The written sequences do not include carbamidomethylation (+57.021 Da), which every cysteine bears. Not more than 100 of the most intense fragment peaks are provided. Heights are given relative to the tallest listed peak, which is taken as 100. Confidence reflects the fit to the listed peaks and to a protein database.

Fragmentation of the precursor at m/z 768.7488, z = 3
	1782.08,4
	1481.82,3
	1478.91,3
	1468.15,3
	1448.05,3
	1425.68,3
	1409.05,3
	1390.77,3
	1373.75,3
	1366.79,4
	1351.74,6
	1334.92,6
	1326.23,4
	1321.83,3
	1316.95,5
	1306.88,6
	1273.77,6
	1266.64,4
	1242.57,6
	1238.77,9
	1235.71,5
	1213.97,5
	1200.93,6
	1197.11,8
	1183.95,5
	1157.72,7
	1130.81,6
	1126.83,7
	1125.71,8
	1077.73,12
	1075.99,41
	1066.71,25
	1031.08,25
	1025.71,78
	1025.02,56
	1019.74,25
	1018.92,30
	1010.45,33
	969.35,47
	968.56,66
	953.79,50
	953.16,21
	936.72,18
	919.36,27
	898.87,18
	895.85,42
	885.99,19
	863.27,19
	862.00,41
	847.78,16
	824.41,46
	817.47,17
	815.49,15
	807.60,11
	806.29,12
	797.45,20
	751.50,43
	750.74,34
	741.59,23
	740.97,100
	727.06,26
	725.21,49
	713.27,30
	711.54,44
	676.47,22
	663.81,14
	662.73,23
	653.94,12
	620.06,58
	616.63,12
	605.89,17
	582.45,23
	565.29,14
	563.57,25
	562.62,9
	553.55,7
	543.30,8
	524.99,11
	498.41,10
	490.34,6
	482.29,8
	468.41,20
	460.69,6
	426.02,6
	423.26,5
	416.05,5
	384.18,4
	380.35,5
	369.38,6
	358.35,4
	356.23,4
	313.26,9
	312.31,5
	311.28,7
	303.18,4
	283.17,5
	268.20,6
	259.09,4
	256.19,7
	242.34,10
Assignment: DPGNYK[Label:13C(6)15N(2)]DVIDILELENVITK[Label:13C(6)15N(2)] - firm, 99%
Theoretical neutral mass: 2303.2231 Da
Share of listed intensity explained: 45%
Bonds covered: 12 of 19
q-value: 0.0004
Protein match: Uncharacterized protein (NWMN_0799, A0A0H3K6Z1)
Residues: 59-78
Species: Staphylococcus aureus
Fragment annotation: [(256.19, "y2"), (369.38, "y3"), (384.18, "b4"), (468.41, "y4"), (563.57, "b10^2+"), (565.29, "y5-NH3"), (582.45, "y5"), (620.06, "b11^2+"), (676.47, "b12^2+"), (711.54, "y6"), (740.97, "b13^2+"), (797.45, "b14^2+"), (807.60, "y7-NH3"), (824.41, "y7"), (862.00, "b15^2+"), (919.36, "b16^2+"), (936.72, "y8-NH3"), (953.79, "y8"), (968.56, "b17^2+"), (1010.45, "b9"), (1025.02, "b18^2+"), (1066.71, "y9"), (1075.99, "b19^2+"), (1125.71, "b10"), (1126.83, "b10 iso1"), (1238.77, "b11"), (1351.74, "b12")]

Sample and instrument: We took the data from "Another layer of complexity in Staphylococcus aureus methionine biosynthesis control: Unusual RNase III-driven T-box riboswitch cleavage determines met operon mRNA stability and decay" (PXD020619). Sample: Staphylococcus aureus subsp. aureus str. Newman. Recorded for this sample: strain: Newman; material: cells; medium: chemically defined medium without methionine; treatment: methionine addition after methionine deprivation; dose: 10 mM methionine. The peptides result from digestion with trypsin. Fragments were measured at unit resolution, so match them within 0.5 m/z.